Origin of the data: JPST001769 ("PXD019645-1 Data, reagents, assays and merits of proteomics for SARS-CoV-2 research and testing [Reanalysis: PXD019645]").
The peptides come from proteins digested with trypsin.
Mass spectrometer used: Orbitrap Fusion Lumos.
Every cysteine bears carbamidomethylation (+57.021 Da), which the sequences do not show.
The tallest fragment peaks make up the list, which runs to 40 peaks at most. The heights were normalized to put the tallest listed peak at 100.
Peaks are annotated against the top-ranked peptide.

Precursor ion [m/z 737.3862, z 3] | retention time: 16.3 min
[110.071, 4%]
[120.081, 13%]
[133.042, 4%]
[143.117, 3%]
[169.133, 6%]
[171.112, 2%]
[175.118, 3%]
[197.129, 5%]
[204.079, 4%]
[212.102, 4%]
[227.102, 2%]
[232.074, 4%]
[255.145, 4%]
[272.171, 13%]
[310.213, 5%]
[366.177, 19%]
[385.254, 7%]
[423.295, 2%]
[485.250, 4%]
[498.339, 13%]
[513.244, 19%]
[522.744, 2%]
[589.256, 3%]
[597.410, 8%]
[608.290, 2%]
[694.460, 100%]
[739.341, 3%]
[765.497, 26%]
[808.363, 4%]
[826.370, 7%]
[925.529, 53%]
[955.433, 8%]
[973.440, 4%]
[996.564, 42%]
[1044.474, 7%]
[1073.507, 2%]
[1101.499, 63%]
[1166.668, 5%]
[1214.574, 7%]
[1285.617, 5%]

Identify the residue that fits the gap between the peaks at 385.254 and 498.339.
The gap is 113.085, which matches leucine or isoleucine (L/I), residue mass 113.084.

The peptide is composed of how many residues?
20 residues long.

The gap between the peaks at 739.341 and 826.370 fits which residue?
The residue mass of serine (S) is 87.032, which matches the gap of 87.029.

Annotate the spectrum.
y1 at 175.118, y2 at 272.171, y3 at 385.254, y4 at 498.339, y5 at 597.410, y6 at 694.460, y7 at 765.497, y8 at 925.529, y9 at 996.564, y11 at 1166.668, b3 at 366.177, b4 at 513.244, b6 at 739.341, b7 at 826.370, b8 at 973.440, b9 at 1044.474, b9^2 at 522.744, b10 at 1101.499, b11 at 1214.574, b12 at 1285.617, y2-NH3 at 255.145, b7-H2O at 808.363, b8-H2O at 955.433, a4 at 485.250, a10 at 1073.507, int(GI-CO) at 143.117, int(PV-CO) at 169.133, int(GI) at 171.112, int(PV) at 197.129, int(AC-CO) at 204.079, int(PE) at 227.102, int(AC) at 232.074, int(PVL) at 310.213, int(PVLL) at 423.295, int(PESFAG) at 589.256, immonium H at 110.071, immonium F at 120.081, immonium C(cam) at 133.042

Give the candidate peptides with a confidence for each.
  DLHFPESFAGIACAPVLLPR (almost certain)

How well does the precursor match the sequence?
The error is +0.6 ppm, given a calculated m/z of 737.3857.

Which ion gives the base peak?
m/z 694.460 is assigned as y6, that is, the last 6 residues (PVLLPR), charge 1+.

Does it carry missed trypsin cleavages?
None present.